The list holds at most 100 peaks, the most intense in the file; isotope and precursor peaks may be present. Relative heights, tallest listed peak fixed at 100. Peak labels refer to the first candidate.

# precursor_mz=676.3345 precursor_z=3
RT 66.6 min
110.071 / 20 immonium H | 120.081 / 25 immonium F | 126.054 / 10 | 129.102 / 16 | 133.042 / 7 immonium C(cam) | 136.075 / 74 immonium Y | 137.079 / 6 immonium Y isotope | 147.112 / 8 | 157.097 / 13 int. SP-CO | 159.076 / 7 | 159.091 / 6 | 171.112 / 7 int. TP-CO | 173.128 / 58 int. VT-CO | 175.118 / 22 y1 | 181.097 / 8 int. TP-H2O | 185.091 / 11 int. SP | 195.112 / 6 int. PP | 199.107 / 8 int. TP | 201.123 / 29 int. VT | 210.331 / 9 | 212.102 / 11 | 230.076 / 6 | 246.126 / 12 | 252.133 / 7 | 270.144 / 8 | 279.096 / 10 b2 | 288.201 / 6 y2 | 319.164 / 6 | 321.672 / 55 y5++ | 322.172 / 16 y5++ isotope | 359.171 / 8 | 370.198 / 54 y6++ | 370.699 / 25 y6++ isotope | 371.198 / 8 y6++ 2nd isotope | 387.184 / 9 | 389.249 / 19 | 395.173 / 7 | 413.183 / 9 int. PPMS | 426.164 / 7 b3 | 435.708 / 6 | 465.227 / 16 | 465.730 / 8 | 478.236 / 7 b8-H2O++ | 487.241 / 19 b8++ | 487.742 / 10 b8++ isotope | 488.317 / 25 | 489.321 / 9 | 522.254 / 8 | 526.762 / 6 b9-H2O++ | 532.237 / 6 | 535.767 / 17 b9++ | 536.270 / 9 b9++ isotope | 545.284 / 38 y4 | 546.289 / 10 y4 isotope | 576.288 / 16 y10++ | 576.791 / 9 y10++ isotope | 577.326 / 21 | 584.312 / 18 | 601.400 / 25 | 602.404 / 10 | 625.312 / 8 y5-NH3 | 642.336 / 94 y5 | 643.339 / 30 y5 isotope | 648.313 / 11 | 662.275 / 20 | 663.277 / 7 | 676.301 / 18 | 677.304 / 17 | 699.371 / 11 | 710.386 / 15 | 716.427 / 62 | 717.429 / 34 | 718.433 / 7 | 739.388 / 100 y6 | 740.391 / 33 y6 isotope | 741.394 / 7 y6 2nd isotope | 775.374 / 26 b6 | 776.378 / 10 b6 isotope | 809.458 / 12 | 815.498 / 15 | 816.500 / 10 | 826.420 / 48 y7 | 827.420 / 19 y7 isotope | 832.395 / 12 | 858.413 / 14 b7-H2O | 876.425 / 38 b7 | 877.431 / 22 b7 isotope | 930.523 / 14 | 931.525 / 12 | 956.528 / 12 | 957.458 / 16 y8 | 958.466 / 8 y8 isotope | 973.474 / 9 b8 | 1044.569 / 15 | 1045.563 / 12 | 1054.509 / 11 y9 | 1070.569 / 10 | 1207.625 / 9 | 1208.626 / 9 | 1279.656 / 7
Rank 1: YDFLHVTPPMSPPPC(cam)LR, 99%
Molecular formula: C93H139N23O24S2; Monoisotopic mass: 2025.9805 Da; Precursor mass error: +0.6 ppm; Share of listed intensity explained: 63%; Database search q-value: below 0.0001; Protein match: Sulfide:quinone oxidoreductase, mitochondrial (LOC116300013, A0A6P8IDV2); Location: 307-323; Order not fixed by the main ion series: Y1-D2, L4-V6, P14-C15

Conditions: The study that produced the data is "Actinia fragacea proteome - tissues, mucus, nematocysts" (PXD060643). Organism: Actinia fragacea. Sample conditions: material: nematocysts; extract: SDT buffer protein extract, trypsin digest. The protease used was trypsin. The instrument in this experiment was Q Exactive HF.